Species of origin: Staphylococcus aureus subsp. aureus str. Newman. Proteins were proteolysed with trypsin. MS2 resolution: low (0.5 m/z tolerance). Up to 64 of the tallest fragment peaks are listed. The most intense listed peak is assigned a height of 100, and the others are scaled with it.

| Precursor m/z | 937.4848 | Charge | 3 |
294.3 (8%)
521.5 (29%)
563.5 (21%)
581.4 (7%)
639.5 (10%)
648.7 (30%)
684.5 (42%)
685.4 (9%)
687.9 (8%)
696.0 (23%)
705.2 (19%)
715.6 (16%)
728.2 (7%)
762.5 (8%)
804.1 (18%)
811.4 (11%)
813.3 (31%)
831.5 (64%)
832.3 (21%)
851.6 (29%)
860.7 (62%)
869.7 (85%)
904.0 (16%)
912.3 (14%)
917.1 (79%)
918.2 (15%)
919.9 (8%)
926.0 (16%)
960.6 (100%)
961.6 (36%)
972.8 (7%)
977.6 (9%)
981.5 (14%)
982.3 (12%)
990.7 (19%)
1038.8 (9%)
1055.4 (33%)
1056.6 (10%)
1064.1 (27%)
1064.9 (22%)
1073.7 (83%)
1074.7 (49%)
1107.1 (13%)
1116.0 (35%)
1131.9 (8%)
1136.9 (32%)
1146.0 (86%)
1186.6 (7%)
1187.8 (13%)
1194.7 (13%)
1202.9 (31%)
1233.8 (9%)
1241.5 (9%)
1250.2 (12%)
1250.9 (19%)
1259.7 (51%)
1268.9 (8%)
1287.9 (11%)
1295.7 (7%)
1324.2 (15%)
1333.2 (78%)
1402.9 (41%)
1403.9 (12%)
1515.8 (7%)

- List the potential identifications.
  AVHSSVPFIGDNAIDTLLEFYNLFK 99%

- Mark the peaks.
  294.3 y2; 521.5 y4; 563.5 b6-18; 581.4 b6; 639.5 b13-18^2; 648.7 b13^2; 684.5 y5; 685.4 y5+i; 696.0 b14-18^2; 705.2 b14^2; 762.5 b15^2; 804.1 b16-18^2; 813.3 b16^2; 831.5 y6; 860.7 b17-18^2; 869.7 b17^2; 917.1 b18-18^2; 926.0 b18^2; 960.6 y7; 961.6 y7+i; 977.6 b10-18; 990.7 b19^2; 1064.1 b20^2; 1073.7 y8; 1074.7 y8+i; 1116.0 y19^2; 1136.9 b21-18^2; 1146.0 b21^2; 1202.9 b22^2; 1250.2 b23-18^2; 1287.9 y10; 1295.7 b13; 1402.9 y11; 1403.9 y11+i; 1515.8 y12

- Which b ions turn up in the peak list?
  b6, b13, b14, b15, b16, b17, b18, b19, b20, b21 and b22.